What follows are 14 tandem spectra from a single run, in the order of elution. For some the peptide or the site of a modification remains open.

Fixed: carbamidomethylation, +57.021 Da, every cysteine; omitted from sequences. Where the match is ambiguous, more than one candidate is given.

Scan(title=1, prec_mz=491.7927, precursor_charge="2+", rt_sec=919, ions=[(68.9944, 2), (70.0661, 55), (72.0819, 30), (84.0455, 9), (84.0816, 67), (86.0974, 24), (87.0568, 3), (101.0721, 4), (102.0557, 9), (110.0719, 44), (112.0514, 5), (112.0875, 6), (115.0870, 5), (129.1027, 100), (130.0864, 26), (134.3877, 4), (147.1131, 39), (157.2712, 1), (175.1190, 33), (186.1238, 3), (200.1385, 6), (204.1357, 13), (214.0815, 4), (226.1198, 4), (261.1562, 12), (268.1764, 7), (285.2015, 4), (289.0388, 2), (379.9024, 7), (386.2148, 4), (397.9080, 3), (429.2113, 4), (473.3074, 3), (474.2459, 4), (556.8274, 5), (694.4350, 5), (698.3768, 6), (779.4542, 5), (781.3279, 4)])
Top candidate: KRPATPAGGK, probability 75%
Annotated peaks: 129.10 [y1-H2O]; 84.08 [immonium K-NH3]; 70.07 [immonium P]; 147.11 [y1]; 130.09 [y1-NH3]; 204.14 [y2]; 261.16 [y3]; 268.18 [b2-NH3]; 698.38 [y8]; 112.09 [immonium R-NH3]; 779.45 [b8]; 226.12 [internal PAG]; 285.20 [b2]; 186.12 [y2-H2O]

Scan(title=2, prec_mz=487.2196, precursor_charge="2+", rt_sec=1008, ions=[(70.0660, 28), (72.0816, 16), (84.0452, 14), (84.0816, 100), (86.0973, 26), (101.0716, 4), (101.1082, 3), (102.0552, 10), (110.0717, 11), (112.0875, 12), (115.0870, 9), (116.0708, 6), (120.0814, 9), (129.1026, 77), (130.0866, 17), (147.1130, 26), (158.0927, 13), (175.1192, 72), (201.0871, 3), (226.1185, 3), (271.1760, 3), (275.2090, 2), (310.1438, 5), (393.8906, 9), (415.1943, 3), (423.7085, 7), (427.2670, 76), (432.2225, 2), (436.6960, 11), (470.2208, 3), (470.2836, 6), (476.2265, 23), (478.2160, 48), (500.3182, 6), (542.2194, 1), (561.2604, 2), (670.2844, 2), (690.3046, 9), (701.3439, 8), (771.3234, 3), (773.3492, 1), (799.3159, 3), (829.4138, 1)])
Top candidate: unknown

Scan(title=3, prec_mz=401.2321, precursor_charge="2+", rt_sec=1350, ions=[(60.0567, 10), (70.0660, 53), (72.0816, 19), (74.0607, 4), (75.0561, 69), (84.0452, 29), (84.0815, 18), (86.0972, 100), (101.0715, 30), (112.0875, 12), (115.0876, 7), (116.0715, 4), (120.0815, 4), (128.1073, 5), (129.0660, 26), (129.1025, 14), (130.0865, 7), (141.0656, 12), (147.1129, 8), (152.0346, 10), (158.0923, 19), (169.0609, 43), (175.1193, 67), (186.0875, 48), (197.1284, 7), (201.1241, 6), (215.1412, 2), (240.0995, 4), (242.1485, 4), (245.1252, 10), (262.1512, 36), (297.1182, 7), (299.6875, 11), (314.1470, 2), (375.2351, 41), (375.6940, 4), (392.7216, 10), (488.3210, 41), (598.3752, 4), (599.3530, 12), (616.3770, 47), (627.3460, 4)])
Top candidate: GQQLLSR, probability 90%
Formula: C33H60N12O11
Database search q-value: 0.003
Source protein: Uncharacterized protein (LMXM_31_0950, E9B2L9)
Location: 169-175
Annotated peaks: 86.10 [immonium L/I]; 175.12 [y1]; 186.09 [b2]; 616.38 [y5]; 169.06 [b2-NH3]; 375.24 [y3]; 488.32 [y4]; 262.15 [y2]; 101.07 [immonium Q]; 84.05 [immonium Q-NH3]; 158.09 [a2]; 599.35 [y5-NH3]; 112.09 [immonium R-NH3]; 299.69 [y5-H2O^2]; 245.13 [y2-NH3]; 392.72 [parent-NH3^2]; 297.12 [b3-NH3]; 201.12 [internal LS]; 627.35 [b6]; 242.15 [internal QL]; 314.15 [b3]

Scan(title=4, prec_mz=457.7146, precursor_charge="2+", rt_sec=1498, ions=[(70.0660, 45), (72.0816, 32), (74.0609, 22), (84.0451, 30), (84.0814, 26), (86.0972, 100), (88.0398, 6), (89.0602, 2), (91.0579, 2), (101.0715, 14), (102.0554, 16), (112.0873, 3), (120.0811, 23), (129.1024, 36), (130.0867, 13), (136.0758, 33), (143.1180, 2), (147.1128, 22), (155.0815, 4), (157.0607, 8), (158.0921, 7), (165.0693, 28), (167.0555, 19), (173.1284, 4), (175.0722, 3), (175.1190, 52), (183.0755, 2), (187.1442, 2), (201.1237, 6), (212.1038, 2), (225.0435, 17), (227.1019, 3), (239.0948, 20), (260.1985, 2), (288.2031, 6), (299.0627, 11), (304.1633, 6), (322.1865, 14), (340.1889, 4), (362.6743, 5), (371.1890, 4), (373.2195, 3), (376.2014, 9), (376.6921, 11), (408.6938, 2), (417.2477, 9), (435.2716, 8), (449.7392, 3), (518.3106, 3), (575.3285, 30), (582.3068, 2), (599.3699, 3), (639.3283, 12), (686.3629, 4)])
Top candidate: M[Oxidation]QGM[Oxidation]LFR, probability 85%
Formula: C38H63N11O11S2
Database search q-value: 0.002
Source protein: Calcium channel protein (LMXM_33_0480, E9B4L6)
Location: 1868-1874
Annotated peaks: 86.10 [immonium L/I]; 175.12 [y1]; 84.05 [immonium Q-NH3]; 575.33 [y5-CH4SO]; 120.08 [immonium F]; 322.19 [y2]; 101.07 [immonium Q]; 639.33 [y5]; 435.27 [y3]; 158.09 [y1-NH3]; 112.09 [immonium R-NH3]; 518.31 [y4-CH4SO]; 582.31 [y4]; 212.10 [b2-CH4SO]

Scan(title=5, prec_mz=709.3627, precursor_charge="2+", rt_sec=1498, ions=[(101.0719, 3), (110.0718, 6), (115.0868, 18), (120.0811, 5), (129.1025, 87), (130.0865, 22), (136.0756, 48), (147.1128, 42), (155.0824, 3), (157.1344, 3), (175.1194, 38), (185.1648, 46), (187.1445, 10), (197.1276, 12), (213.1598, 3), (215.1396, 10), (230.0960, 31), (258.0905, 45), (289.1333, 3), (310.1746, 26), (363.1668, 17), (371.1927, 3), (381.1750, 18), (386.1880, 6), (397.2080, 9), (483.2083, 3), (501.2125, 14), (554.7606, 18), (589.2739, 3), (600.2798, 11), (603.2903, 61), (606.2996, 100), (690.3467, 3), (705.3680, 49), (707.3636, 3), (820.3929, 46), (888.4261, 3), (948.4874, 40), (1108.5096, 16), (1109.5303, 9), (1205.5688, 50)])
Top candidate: IVPCKDVPYGNR, probability 90%
Formula: C62H100N18O18S
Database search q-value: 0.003
Source protein: Transitional endoplasmic reticulum ATPase,putative (LMXM_36_1370, E9ASQ6)
Location: 93-104
Annotated peaks: 606.30 [y5]; 603.29 [y10^2]; 1205.57 [y10]; 705.37 [y6]; 136.08 [immonium Y]; 820.39 [y7]; 185.16 [a2]; 258.09 [internal PC]; 948.49 [y8]; 175.12 [y1]; 230.10 [internal PC-CO]; 554.76 [y9^2]; 1108.51 [y9]; 501.21 [internal PCKD]; 197.13 [internal VP]; 600.28 [internal PCKDV]; 386.19 [internal PCK]; 289.13 [internal CK]; 213.16 [b2]; 589.27 [y5-NH3]

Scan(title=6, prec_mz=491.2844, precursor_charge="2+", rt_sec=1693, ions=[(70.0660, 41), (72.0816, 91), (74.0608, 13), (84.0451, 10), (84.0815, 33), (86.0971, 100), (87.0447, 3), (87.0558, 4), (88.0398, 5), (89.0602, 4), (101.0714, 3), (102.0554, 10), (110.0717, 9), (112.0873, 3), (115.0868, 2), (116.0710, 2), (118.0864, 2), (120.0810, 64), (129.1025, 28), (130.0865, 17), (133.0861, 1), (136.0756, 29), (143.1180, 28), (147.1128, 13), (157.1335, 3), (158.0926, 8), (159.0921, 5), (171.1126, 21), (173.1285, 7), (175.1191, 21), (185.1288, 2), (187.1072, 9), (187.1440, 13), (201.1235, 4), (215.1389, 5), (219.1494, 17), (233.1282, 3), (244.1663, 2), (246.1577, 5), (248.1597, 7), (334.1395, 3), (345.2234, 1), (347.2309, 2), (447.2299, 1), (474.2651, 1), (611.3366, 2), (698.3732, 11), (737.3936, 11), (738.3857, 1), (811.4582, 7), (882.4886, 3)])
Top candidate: VALSTYVTK, probability 95%
Formula: C45H76N10O14
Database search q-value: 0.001
Source protein: AAA+ ATPase domain-containing protein (LMXM_32_1200, E9B3V4)
Location: 84-92
Annotated peaks: 86.10 [immonium L/I]; 72.08 [immonium V]; 84.08 [immonium K-NH3]; 136.08 [immonium Y]; 143.12 [a2]; 129.10 [y1-H2O]; 171.11 [b2]; 130.09 [y1-NH3]; 147.11 [y1]; 74.06 [immonium T]; 698.37 [y6]; 173.13 [internal LS-CO]; 811.46 [y7]; 248.16 [y2]; 201.12 [internal LS]; 157.13 [internal AL-CO]; 882.49 [y8]; 611.34 [y5]; 185.13 [internal AL]; 347.23 [y3]

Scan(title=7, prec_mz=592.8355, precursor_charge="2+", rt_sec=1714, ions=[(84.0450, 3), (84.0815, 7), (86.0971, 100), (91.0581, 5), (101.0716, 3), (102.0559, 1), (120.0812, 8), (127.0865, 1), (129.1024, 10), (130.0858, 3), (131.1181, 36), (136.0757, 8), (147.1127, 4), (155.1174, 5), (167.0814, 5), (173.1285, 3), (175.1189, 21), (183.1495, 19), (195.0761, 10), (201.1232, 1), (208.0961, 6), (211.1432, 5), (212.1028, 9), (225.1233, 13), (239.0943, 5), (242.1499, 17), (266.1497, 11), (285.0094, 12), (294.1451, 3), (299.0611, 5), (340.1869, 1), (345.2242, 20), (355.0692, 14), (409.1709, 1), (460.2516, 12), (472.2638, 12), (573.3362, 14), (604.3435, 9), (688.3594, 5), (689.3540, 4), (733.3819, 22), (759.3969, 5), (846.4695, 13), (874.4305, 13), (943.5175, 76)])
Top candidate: LQPLENTTLR, probability 90%
Formula: C51H89N15O17
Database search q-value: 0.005
Annotated peaks: 86.10 [immonium L/I]; 943.52 [y8]; 733.38 [y6]; 175.12 [y1]; 183.15 [internal PL-CO]; 242.15 [b2]; 225.12 [b2-NH3]; 846.47 [y7]; 472.26 [y8^2]; 604.34 [y5]; 211.14 [internal PL]; 84.05 [immonium E-H2O]; 101.07 [immonium Q]; 102.06 [immonium E]; 340.19 [internal PLE]

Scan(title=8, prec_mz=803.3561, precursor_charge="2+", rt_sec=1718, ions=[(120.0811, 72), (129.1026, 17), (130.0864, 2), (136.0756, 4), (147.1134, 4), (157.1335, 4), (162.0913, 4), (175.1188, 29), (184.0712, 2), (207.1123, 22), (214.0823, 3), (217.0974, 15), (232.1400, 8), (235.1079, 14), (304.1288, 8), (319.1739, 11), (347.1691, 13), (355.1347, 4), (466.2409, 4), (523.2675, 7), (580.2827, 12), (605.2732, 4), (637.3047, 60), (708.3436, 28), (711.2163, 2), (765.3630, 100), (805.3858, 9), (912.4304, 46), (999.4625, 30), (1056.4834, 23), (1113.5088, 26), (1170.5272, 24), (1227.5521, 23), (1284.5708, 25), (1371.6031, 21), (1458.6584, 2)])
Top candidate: unidentified

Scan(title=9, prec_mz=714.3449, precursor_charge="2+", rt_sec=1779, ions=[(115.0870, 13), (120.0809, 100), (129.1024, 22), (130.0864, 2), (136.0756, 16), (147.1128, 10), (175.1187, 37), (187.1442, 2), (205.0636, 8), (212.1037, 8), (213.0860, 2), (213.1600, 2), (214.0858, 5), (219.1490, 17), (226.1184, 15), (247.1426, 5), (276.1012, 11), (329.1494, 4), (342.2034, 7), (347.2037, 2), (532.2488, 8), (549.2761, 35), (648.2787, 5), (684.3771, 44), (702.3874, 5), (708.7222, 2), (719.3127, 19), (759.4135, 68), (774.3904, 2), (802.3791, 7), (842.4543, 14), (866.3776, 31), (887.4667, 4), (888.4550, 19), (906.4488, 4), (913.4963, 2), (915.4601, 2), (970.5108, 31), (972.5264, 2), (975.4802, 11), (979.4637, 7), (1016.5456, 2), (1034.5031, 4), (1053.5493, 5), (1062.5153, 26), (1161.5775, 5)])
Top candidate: VFM[Oxidation]GAM[Oxidation]PLPNYR, probability 80%
Annotated peaks: 120.08 [immonium F]; 759.41 [y6]; 175.12 [y1]; 549.28 [y4]; 970.51 [y9-CH4SO]; 219.15 [a2]; 136.08 [immonium Y]; 842.45 [y7-CH4SO]; 276.10 [internal M[Oxidation]GA]; 212.10 [internal PN]; 205.06 [internal M[Oxidation]G]; 532.25 [y4-NH3]; 247.14 [b2]; 1034.50 [y9]; 906.45 [y7]

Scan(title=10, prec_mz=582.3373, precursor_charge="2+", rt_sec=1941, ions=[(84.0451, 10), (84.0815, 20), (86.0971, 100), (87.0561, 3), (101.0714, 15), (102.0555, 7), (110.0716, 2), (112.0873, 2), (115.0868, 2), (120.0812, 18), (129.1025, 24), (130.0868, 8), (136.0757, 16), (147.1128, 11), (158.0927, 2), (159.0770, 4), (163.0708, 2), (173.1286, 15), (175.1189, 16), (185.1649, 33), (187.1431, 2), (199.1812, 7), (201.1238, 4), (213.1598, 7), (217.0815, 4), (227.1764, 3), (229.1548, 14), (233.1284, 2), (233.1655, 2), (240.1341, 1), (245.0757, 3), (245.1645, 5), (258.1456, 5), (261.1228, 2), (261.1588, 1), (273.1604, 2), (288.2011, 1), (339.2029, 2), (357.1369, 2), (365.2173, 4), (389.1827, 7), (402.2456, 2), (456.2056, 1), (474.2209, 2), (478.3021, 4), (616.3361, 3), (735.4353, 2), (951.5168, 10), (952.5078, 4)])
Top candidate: IVSESAVLFAK, probability 80%
Annotated peaks: 86.10 [immonium L/I]; 185.16 [a2]; 129.10 [y1-H2O]; 84.08 [immonium K-NH3]; 120.08 [immonium F]; 147.11 [y1]; 951.52 [y9]; 84.05 [immonium E-H2O]; 130.09 [y1-NH3]; 213.16 [b2]; 102.06 [immonium E]; 258.15 [internal SAV]; 217.08 [internal SE]; 478.30 [y4]; 365.22 [y3]; 159.08 [internal SA]; 201.12 [y2-NH3]; 735.44 [y7]; 233.17 [internal LF-CO]; 240.13 [internal SAV-H2O]; 261.16 [internal LF]

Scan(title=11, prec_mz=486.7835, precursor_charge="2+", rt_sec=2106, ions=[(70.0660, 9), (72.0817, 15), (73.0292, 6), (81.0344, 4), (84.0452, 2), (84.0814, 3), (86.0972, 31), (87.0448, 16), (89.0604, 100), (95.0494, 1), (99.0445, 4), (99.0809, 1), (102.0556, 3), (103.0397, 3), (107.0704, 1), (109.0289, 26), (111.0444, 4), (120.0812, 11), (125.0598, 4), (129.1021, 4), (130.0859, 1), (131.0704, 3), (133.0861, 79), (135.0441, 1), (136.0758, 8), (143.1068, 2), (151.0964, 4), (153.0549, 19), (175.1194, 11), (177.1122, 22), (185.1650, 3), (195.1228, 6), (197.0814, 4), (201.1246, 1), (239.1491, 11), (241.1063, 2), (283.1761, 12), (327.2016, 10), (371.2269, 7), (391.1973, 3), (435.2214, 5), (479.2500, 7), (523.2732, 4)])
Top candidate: unassigned

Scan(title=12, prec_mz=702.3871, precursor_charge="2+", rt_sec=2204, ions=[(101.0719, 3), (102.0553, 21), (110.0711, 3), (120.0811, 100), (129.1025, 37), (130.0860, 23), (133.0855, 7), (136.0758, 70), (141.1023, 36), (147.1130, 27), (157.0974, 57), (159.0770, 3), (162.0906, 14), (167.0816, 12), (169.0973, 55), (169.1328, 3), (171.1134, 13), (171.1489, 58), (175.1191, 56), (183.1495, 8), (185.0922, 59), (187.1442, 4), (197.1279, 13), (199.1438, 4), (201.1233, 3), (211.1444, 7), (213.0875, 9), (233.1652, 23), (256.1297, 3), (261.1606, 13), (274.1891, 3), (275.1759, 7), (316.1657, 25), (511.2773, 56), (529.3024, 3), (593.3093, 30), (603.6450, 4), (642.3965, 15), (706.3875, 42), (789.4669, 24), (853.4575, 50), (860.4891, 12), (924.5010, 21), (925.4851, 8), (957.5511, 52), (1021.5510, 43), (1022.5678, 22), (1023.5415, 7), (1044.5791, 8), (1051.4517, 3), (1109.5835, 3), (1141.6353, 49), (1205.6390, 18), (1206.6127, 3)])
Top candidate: VVPSPAFLSM[Oxidation]IAR, probability 90%
Formula: C64H106N16O17S
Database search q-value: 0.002
Source protein: Mitochondrial RNA binding complex 1 subunit (LMXM_30_0630, E9B1L4)
Location: 419-431
Annotated peaks: 120.08 [immonium F]; 171.15 [a2]; 175.12 [y1]; 511.28 [y9^2]; 957.55 [y9-CH4SO]; 853.46 [y7]; 1141.64 [y11-CH4SO]; 1021.55 [y9]; 706.39 [y6]; 593.31 [y5]; 316.17 [internal PAF]; 789.47 [y7-CH4SO]; 924.50 [y8]; 1205.64 [y11]; 642.40 [y6-CH4SO]; 1044.58 [y10-CH4SO]; 199.14 [b2]; 256.13 [internal SPA]

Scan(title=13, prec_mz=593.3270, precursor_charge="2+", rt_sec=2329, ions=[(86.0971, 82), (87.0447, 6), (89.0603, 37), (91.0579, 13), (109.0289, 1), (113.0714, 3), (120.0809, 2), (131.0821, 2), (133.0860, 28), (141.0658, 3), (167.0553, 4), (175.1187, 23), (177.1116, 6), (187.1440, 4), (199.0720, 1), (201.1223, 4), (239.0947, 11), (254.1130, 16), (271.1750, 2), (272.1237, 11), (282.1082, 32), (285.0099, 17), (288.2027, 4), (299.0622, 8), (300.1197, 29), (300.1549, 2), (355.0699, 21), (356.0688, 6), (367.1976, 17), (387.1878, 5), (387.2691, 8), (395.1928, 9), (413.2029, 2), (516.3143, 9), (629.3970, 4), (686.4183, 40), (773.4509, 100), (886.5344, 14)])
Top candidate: unidentified

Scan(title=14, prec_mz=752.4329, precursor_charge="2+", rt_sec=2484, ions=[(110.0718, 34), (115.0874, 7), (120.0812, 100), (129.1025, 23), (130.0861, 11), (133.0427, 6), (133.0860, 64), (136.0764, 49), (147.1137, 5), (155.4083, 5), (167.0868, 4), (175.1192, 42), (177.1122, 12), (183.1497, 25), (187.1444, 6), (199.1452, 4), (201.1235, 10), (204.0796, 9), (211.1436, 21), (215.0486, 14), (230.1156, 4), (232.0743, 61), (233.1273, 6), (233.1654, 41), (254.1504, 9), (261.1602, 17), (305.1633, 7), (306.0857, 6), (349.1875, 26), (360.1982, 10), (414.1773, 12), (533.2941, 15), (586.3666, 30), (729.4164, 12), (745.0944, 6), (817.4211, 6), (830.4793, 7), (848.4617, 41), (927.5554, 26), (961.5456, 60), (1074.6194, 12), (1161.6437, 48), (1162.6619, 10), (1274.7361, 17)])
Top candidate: no peptide assigned

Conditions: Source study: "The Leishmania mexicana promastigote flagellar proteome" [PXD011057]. Organism(s): Leishmania mexicana MHOM/GT/2001/U1103. The study defines the protein composition of the Leishmania mexicana promastigote flagellum. Promastigotes were deflagellated by calcium shock and mechanical shearing; isolated flagella and deflagellated cell bodies were each split into detergent-soluble and detergent-insoluble fractions, and the four fractions were compared by label-free spectral index quantitation (SINQ) to find proteins enriched in each. Sample details: run type: fraction series; time: promastigote stage; material: deflagellated cell bodies; extract: detergent-soluble (1% octylglucoside supernatant); fraction: gel slice 3. Protease for the digest: trypsin. Spectra from Q Exactive.